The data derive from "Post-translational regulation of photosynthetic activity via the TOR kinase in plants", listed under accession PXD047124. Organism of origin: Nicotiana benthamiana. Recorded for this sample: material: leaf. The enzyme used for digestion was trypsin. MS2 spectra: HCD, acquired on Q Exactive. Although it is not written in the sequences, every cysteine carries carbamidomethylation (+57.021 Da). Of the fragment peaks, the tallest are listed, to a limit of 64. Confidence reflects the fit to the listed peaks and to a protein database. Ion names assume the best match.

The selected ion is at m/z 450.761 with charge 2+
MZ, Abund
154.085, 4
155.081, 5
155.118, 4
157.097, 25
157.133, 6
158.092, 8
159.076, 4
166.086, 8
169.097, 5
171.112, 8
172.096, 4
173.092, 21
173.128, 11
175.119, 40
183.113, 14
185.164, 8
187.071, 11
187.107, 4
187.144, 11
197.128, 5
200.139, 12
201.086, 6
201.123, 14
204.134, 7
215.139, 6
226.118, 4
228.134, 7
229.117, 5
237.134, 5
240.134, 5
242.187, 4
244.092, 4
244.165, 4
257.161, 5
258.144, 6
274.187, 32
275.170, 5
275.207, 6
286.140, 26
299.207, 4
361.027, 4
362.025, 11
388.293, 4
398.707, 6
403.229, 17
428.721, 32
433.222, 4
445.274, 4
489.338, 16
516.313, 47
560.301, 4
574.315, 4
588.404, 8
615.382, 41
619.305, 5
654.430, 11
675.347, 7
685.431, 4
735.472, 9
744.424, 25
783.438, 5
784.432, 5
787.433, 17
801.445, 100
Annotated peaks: 175.119 is y1 +R | 274.187 is y2 +V | 403.229 is y3 +E | 516.313 is y4 +I | 615.382 is y5 +V | 744.424 is y6 +E | 801.445 is y7 +G | 157.097 is b2 +VG | 286.140 is b3 +E | 158.092 is y1-NH3 | 257.161 is y2-NH3 | 783.438 is y7-H2O | 258.144 is a3 | 159.076 is int. GE-CO | 187.071 is int. GE | 201.123 is int. EV-CO | 229.117 is int. EV
Ranking:
  VGEVIEVR (prob. 0.99)
Modifications: none; Molecular formula: C39H69N11O13; Intensity explained: 54%; Neutral mass: 899.507 Da; Residues whose order the peaks leave open: none
Likely interfering peptide: TAAENEFVTLKK (3+, m/z 450.91): 173.092 is b2 | 275.207 is y2 | 388.293 is y3 | 489.338 is y4 | 588.404 is y5 | 735.472 is y6